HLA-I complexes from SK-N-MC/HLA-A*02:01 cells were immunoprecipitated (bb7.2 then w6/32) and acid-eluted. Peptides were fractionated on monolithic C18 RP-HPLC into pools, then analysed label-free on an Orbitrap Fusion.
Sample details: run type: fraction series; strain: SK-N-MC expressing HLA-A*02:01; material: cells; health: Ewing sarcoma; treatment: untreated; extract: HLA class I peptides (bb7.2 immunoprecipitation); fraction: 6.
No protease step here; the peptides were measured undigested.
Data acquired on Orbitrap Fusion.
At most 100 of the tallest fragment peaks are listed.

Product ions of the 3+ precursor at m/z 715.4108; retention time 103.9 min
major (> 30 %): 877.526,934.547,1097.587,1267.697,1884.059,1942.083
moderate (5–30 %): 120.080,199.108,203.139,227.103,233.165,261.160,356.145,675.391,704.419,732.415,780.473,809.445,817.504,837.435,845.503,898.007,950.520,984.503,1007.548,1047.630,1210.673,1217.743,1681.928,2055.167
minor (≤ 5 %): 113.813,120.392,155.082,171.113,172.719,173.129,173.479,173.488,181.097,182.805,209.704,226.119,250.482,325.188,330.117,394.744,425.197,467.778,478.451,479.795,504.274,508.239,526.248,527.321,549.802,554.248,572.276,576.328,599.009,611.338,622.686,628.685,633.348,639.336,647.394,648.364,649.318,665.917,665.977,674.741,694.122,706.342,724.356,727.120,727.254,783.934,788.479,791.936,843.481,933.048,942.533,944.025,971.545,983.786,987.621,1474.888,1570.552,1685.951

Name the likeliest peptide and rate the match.
FLPTPEELGLLGPPRPQVLA (confidence 99%)

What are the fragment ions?
mz,ion
877.526,y8
934.547,y9
1942.083,b18
1884.059,y18
1267.697,b12
1097.587,b10
2055.167,b19
233.165,a2
1210.673,b11
1047.630,y10
120.080,imm(F)
984.503,b9
261.160,b2
356.145,internal PEE
780.473,y7
203.139,y2
227.103,internal PE
1217.743,y12
199.108,internal PT
675.391,internal PPRPQV
467.778,y9^2+
171.113,internal LG
971.545,b18^2+
576.328,internal PPRPQ
639.336,internal PEELGL
1685.951,y16
843.481,y16^2+
942.533,y18^2+
527.321,y5
665.917,y13^2+
325.188,internal PQV
554.248,internal PTPEE
526.248,internal PEELG
181.097,internal PT-H2O
226.119,internal PQ
155.082,internal GP